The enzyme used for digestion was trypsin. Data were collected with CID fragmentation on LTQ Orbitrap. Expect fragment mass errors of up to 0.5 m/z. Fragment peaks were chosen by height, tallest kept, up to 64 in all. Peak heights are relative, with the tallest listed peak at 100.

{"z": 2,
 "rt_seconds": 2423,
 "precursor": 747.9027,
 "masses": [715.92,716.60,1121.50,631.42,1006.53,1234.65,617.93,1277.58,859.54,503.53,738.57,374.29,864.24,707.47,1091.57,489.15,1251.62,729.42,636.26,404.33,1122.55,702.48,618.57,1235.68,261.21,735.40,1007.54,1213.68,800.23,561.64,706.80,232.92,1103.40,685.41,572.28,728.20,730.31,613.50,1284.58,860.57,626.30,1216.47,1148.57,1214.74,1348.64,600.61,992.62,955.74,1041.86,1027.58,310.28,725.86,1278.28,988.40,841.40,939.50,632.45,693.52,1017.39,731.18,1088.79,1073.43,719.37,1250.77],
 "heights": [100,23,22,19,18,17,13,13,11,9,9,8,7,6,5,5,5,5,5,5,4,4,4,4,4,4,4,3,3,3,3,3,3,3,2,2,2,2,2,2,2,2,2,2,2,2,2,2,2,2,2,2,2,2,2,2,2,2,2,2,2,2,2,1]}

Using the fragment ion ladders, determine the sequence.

Precursor record: m/z 747.9027 | charge 2+ | neutral mass 1493.791 Da.

y series from the C-terminal end, starting value H2O + H+ (19.018):
y? 404.33: +385.31 = a gap that this step does not resolve
y? 631.42: +227.09 = a mass that would fit A + R, or K/Q + V, or L/I + N
y? 859.54: +228.12 = a mass that would fit D + L/I, or E + V, or M + P, or N + N
y? 1006.53: +146.99 = F
y? 1121.50: +114.97 = D
y? 1234.65: +113.15 = L/I
Gap between the last y ion and the whole peptide (MH+): 260.15 = a mass that would fit E + M, or F + L/I, or L/I + M(+15.99), or P + Y

b series (read from the N-terminus; start 1.007, a proton):
b2 261.21: +260.20 = a mass that would fit E + M, or F + L/I, or L/I + M(+15.99), or P + Y
b3 374.29: +113.08 = L/I
b4 489.15: +114.86 = D
b5 636.26: +147.11 = F
b7 864.24: +227.98 = a mass that would fit D + L/I, or E + V, or M + P, or N + N
b8 992.62: +128.38 = K/Q
b9 1091.57: +98.95 = V
b10 1148.57: +57.00 = G
b11 1277.58: +129.01 = E
b12 1348.64: +71.06 = A
MH+ minus water minus the last b ion: 128.15 = K/Q

Combined: [260.20 Da]LDF[227.98 Da](K/Q)VGEA(K/Q). These steps give only the mass of each gap. Any L could be I.

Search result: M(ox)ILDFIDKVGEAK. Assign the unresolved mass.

The gap of 260.20 is M(ox)I, calculated 260.119.
The gap of 227.98 is ID, calculated 228.111.
The whole peptide comes to 1493.780 Da, against 1493.791 measured.

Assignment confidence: very high, 99%
Interpreted peaks:
m/z 404.33: y4
m/z 631.42: y6 +KV
m/z 859.54: y8 +ID
m/z 1006.53: y9 +F
m/z 1121.50: y10 +D
m/z 1234.65: y11 +L
m/z 617.93: y11²⁺
m/z 261.21: b2 +M(ox)I
m/z 374.29: b3 +L
m/z 489.15: b4 +D
m/z 636.26: b5 +F
m/z 864.24: b7 +ID
m/z 992.62: b8 +K
m/z 1091.57: b9 +V
m/z 1148.57: b10 +G
m/z 1277.58: b11 +E
m/z 1348.64: b12 +A
m/z 613.50: y6-H2O
m/z 729.42: y7-NH3
m/z 503.53: y5 or y9²⁺
m/z 738.57: precursor-H2O²⁺
m/z 632.45: y6+i
m/z 730.31: y7-NH3+i
m/z 860.57: y8+i
m/z 1007.54: y9+i
m/z 1122.55: y10+i
m/z 1235.68: y11+i